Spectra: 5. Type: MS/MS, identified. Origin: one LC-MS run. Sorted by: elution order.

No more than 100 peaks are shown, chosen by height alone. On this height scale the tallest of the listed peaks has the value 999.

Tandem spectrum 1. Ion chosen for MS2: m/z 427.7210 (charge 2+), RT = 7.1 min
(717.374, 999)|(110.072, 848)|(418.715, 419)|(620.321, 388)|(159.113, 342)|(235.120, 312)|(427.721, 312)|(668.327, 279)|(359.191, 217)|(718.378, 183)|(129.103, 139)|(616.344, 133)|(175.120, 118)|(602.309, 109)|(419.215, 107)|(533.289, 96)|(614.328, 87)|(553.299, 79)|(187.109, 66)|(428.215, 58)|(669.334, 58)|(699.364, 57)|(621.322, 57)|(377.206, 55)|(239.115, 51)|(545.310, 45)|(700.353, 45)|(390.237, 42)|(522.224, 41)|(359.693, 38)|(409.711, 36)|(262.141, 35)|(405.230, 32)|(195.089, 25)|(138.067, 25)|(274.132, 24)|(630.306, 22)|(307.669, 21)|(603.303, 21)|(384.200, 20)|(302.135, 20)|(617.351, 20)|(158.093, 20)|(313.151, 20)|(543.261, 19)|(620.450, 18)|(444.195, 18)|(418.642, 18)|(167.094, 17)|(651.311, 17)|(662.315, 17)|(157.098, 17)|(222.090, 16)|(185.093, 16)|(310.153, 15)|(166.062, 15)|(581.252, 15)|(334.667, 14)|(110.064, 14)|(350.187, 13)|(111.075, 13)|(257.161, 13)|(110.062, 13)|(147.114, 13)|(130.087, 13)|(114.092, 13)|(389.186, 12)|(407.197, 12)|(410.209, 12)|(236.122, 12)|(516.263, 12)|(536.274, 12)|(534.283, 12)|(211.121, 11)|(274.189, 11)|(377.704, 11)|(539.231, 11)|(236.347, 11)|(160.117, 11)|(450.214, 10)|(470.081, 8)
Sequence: HPSQMVR (prob. 99%)
Theoretical neutral mass: 853.4229 Da | Mass error: +5.4 ppm | Explained intensity: 69% | Neutral mass: 853.427 Da
Ion assignments: Imm-H at 110.072, Imm-H M+1 at 111.075, int PS-CO at 157.098, y(1)-NH3 at 158.093, y(1) at 175.120, int PS at 185.093, b(2) at 235.120, b(2) M+1 at 236.122, y(2)-NH3 at 257.161, y(2) at 274.189, int PSQ at 313.151, y(6)-H2O++ at 350.187, y(6)++ at 359.191, y(6)++ M+1 at 359.693, y(3) at 405.230, p-H2O++ at 418.715, p-H2O++ M+1 at 419.215, p++ at 427.721, int PSQM at 444.195, b(4) at 450.214, y(4)-NH3 at 516.263, y(4) at 533.289, int PSQMV at 543.261, b(5) at 581.252, y(5)-H2O at 602.309, y(5) at 620.321, y(5) M+1 at 621.322, b(6)-H2O at 662.315, y(6)-H2O at 699.364, y(6)-NH3 at 700.353, y(6) at 717.374, y(6) M+1 at 718.378

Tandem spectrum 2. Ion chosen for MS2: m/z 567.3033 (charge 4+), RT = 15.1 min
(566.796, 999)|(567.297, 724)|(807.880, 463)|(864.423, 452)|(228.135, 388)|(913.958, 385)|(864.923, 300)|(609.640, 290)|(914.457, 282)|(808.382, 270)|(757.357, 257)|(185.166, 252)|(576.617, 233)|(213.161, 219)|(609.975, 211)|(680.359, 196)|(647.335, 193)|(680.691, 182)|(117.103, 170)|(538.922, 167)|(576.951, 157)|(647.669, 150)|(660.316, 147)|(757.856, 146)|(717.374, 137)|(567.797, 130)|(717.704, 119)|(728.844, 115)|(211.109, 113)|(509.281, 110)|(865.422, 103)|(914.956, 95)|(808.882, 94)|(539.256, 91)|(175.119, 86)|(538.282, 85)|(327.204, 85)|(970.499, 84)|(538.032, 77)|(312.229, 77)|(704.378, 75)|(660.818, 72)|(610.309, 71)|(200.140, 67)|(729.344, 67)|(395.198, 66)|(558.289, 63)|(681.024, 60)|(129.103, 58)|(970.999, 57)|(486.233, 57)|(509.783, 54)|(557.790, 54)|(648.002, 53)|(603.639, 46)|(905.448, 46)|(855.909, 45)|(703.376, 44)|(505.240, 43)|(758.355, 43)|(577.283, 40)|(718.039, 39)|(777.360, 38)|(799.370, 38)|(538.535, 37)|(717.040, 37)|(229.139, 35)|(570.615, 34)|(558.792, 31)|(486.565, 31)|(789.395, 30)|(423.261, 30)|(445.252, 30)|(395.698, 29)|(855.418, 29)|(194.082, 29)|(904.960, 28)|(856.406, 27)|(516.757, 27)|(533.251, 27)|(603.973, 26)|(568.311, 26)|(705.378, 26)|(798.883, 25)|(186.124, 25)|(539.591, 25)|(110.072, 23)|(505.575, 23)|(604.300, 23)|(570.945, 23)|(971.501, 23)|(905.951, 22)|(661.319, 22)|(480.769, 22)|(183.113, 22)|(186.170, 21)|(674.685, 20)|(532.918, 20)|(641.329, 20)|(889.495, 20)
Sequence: VQVIVLTGHGTEKDEEEARR (prob. 99%)
Theoretical neutral mass: 2265.1713 Da | Mass error: +5.6 ppm | Explained intensity: 68% | Neutral mass: 2265.184 Da
Ion assignments: Imm-H at 110.072, y(1) at 175.119, int VI-CO at 185.166, int VI-CO M+1 at 186.170, a(2) at 200.140, b(2)-NH3 at 211.109, int VI at 213.161, b(2) at 228.135, b(2) M+1 at 229.139, int VIV at 312.229, b(3) at 327.204, y(6)++ at 395.198, y(6)++ M+1 at 395.698, b(4)-NH3 at 423.261, y(12)+++ at 486.233, y(12)+++ M+1 at 486.565, y(13)+++ at 505.240, y(13)+++ M+1 at 505.575, y(8)++ at 516.757, y(14)+++ at 538.922, y(14)+++ M+1 at 539.256, y(14)+++ M+2 at 539.591, y(15)+++ at 576.617, y(15)+++ M+1 at 576.951, y(15)+++ M+2 at 577.283, y(16)+++ at 609.640, y(16)+++ M+1 at 609.975, y(16)+++ M+2 at 610.309, y(17)+++ at 647.335, y(17)+++ M+1 at 647.669, y(17)+++ M+2 at 648.002, y(11)++ at 660.316, y(11)++ M+1 at 660.818, y(11)++ M+2 at 661.319, y(18)+++ at 680.359, y(18)+++ M+1 at 680.691, y(18)+++ M+2 at 681.024, y(12)++ at 728.844, y(12)++ M+1 at 729.344, y(13)++ at 757.357, y(13)++ M+1 at 757.856, y(13)++ M+2 at 758.355, y(6) at 789.395, y(14)-NH3++ at 799.370, y(14)++ at 807.880, y(14)++ M+1 at 808.382, y(14)++ M+2 at 808.882, y(15)-H2O++ at 855.418, y(15)-NH3++ at 855.909, y(15)-NH3++ M+1 at 856.406, y(15)++ at 864.423, y(15)++ M+1 at 864.923, y(15)++ M+2 at 865.422, y(16)-H2O++ at 904.960, y(16)-NH3++ at 905.448, y(16)-NH3++ M+1 at 905.951, y(16)++ at 913.958, y(16)++ M+1 at 914.457, y(16)++ M+2 at 914.956, y(17)++ at 970.499, y(17)++ M+1 at 970.999, y(17)++ M+2 at 971.501

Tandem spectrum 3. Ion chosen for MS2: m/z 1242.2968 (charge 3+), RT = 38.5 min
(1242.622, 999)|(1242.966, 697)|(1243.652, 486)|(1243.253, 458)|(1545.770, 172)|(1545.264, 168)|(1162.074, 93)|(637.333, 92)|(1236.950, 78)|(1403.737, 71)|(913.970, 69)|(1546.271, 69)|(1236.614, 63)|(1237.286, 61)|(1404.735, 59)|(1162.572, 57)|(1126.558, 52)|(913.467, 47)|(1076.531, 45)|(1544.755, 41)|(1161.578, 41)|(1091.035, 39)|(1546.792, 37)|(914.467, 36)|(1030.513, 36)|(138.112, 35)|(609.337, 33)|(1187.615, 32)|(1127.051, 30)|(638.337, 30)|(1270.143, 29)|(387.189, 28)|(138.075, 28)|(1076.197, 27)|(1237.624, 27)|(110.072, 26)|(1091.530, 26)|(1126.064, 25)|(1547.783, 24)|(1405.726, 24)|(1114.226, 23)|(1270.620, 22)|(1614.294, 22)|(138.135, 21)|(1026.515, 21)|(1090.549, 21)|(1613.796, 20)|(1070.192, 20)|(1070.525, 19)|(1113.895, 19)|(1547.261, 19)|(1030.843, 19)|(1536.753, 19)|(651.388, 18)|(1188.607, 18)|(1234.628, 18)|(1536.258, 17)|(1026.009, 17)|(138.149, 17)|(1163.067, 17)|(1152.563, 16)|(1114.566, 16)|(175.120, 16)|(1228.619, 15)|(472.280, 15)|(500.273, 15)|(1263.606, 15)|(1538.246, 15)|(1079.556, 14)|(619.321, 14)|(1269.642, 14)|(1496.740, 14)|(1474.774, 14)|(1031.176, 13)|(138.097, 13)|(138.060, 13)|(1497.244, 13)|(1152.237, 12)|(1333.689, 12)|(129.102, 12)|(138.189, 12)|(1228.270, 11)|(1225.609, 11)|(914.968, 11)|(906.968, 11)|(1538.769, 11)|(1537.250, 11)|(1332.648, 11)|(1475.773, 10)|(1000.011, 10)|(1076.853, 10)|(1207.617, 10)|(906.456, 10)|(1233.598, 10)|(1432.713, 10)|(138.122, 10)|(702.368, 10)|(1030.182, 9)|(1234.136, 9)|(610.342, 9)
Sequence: VATFTLPADRDPWASVWHEAAPVQGQAGDTLVYR (prob. 90%)
Theoretical neutral mass: 3723.8434 Da | Mass error: +6.8 ppm | Explained intensity: 18% | Neutral mass: 3723.869 Da
Ion assignments: Imm-H at 110.072, y(1) at 175.120, int GDTL at 387.189, y(5) at 651.388, y(13)++ at 702.368, y(17)++ at 906.456, b(18)++ at 1026.009, b(18)++ M+1 at 1026.515, y(10) at 1079.556, b(19)++ at 1090.549, b(20)++ at 1126.064, b(20)++ M+1 at 1126.558, b(20)++ M+2 at 1127.051, b(21)++ at 1161.578, b(21)++ M+1 at 1162.074, b(21)++ M+2 at 1162.572, b(21)++ M+3 at 1163.067, b(11) at 1187.615, y(11) at 1207.617, p-NH3+++ at 1236.614, p-NH3+++ M+1 at 1236.950, p-NH3+++ M+2 at 1237.286, p-NH3+++ M+3 at 1237.624, y(23)++ at 1269.642, y(23)++ M+1 at 1270.143, y(13) at 1403.737, y(13) M+1 at 1404.735, y(14) at 1474.774, y(14) M+1 at 1475.773, y(28)-NH3++ at 1538.246

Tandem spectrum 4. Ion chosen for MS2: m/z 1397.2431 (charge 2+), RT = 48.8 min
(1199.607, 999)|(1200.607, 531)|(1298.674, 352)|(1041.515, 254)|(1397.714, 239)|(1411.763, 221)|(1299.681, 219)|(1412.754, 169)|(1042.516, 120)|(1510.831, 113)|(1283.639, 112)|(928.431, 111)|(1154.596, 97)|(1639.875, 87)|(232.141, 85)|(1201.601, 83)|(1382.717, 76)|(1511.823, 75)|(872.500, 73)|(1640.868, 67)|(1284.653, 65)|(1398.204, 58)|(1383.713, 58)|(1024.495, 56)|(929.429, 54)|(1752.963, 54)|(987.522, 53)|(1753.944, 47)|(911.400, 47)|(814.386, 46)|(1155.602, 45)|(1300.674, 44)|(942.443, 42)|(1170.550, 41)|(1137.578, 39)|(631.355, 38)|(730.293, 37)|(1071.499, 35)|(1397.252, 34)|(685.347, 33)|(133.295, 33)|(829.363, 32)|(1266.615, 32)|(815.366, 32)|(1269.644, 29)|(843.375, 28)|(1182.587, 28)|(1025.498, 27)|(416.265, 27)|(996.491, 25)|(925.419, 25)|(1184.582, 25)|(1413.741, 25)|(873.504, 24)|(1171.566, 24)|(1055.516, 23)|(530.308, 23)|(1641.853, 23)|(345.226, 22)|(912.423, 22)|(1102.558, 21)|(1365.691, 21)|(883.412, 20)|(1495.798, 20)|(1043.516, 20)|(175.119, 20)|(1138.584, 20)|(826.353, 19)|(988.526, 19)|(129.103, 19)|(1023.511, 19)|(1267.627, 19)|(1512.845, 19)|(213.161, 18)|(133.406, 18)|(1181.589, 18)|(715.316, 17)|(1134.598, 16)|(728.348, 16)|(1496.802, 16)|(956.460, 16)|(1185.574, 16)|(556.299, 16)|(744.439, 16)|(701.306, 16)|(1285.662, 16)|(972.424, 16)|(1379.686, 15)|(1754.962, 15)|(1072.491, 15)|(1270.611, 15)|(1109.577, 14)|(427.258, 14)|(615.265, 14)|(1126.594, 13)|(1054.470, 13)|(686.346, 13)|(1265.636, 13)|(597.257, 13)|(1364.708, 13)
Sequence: IVVDEEENLLEVIVPDDQLTNAIGR (prob. 99%)
Theoretical neutral mass: 2792.4444 Da | Mass error: +9.8 ppm | Explained intensity: 78% | Neutral mass: 2792.472 Da
Ion assignments: y(1) at 175.119, b(2) at 213.161, y(2) at 232.141, y(3) at 345.226, y(4) at 416.265, b(4) at 427.258, y(5) at 530.308, b(5) at 556.299, y(6) at 631.355, b(6) at 685.347, b(6) M+1 at 686.346, y(7) at 744.439, b(7) at 814.386, y(8) at 872.500, y(8) M+1 at 873.504, b(8)-NH3 at 911.400, b(8) at 928.431, b(8) M+1 at 929.429, y(9) at 987.522, y(9) M+1 at 988.526, b(9)-H2O at 1023.511, b(9)-NH3 at 1024.495, b(9)-NH3 M+1 at 1025.498, b(9) at 1041.515, b(9) M+1 at 1042.516, b(9) M+2 at 1043.516, y(10) at 1102.558, b(10)-NH3 at 1137.578, b(10)-NH3 M+1 at 1138.584, b(10) at 1154.596, b(10) M+1 at 1155.602, y(11)-H2O at 1181.589, y(11)-NH3 at 1182.587, y(11) at 1199.607, y(11) M+1 at 1200.607, y(11) M+2 at 1201.601, b(11)-H2O at 1265.636, b(11)-NH3 at 1266.615, b(11)-NH3 M+1 at 1267.627, b(11) at 1283.639, b(11) M+1 at 1284.653, b(11) M+2 at 1285.662, y(12) at 1298.674, y(12) M+1 at 1299.681, y(12) M+2 at 1300.674, b(12)-H2O at 1364.708, b(12)-NH3 at 1365.691, b(12) at 1382.717, b(12) M+1 at 1383.713, y(13) at 1411.763, b(13) at 1495.798, b(13) M+1 at 1496.802, y(14) at 1510.831, y(14) M+1 at 1511.823, y(15) at 1639.875, y(15) M+1 at 1640.868, y(16) at 1752.963

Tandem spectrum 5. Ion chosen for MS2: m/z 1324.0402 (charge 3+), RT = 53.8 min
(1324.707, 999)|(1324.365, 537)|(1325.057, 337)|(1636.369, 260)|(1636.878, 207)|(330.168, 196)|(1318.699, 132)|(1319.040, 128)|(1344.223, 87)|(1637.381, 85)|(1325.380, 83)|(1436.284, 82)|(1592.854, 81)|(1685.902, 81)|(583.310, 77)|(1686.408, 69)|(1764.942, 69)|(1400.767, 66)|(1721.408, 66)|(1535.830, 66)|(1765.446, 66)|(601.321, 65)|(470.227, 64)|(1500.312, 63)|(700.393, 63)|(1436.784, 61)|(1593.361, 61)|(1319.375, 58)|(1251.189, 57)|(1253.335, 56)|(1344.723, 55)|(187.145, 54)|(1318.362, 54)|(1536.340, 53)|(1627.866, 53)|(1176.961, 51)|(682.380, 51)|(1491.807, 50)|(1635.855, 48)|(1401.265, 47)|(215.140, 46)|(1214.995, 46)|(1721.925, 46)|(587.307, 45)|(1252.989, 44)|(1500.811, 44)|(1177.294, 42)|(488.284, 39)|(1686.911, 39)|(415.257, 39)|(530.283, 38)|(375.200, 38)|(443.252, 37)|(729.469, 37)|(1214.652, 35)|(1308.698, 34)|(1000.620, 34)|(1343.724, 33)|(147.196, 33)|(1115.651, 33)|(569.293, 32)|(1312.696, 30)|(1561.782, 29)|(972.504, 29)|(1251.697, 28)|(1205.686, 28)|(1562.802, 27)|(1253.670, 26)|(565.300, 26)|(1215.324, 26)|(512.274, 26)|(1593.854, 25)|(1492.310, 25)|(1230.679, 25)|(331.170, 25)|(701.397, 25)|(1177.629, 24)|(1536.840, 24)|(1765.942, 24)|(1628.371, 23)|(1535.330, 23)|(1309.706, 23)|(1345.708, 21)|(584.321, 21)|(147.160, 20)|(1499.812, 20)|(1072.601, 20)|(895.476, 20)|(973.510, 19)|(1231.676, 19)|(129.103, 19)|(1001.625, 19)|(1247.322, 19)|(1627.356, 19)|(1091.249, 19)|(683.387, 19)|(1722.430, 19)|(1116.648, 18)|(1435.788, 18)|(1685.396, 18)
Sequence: TLDISAVSNAQAIADEVEKILKVSEDDDTAVKIINGGK (prob. 99%)
Theoretical neutral mass: 3969.0794 Da | Mass error: +4.9 ppm | Explained intensity: 33% | Neutral mass: 3969.099 Da
Ion assignments: y(1)-H2O at 129.103, a(2) at 187.145, b(2) at 215.140, b(3) at 330.168, b(3) M+1 at 331.170, y(4) at 375.200, a(4) at 415.257, b(4) at 443.252, y(5) at 488.284, b(5)-H2O at 512.274, b(5) at 530.283, b(6)-H2O at 583.310, b(6) at 601.321, b(7)-H2O at 682.380, b(7)-H2O M+1 at 683.387, b(7) at 700.393, b(7) M+1 at 701.397, y(7) at 729.469, b(10) at 972.504, b(10) M+1 at 973.510, y(10) at 1000.620, y(10) M+1 at 1001.625, y(11) at 1115.651, y(11) M+1 at 1116.648, y(12) at 1230.679, y(12) M+1 at 1231.676, p-NH3+++ at 1318.362, p-NH3+++ M+1 at 1318.699, p-NH3+++ M+2 at 1319.040, p-NH3+++ M+3 at 1319.375, y(25)++ at 1343.724, y(25)++ M+1 at 1344.223, y(25)++ M+2 at 1344.723, y(13) at 1345.708, y(27)++ at 1435.788, y(28)++ at 1499.812, y(28)++ M+1 at 1500.312, y(28)++ M+2 at 1500.811, y(29)++ at 1535.330, y(29)++ M+1 at 1535.830, y(29)++ M+2 at 1536.340, y(29)++ M+3 at 1536.840, y(15) at 1561.782, y(31)-NH3++ at 1627.356, y(31)-NH3++ M+1 at 1627.866, y(31)-NH3++ M+2 at 1628.371, y(31)++ at 1635.855, b(32)++ at 1685.396

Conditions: Species in the dataset: Nitratidesulfovibrio vulgaris str. Hildenborough and Methanococcus maripaludis S2. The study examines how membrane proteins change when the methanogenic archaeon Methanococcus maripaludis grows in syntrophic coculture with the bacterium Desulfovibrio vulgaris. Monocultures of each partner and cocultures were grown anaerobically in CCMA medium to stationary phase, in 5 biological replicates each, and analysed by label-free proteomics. Sample conditions: material: whole cells; medium: CCMA medium, anaerobic, 37 °C; time: stationary phase. The peptides come from proteins digested with trypsin. The mass spectrometer used was Orbitrap Exploris 480, with HCD as the fragmentation method.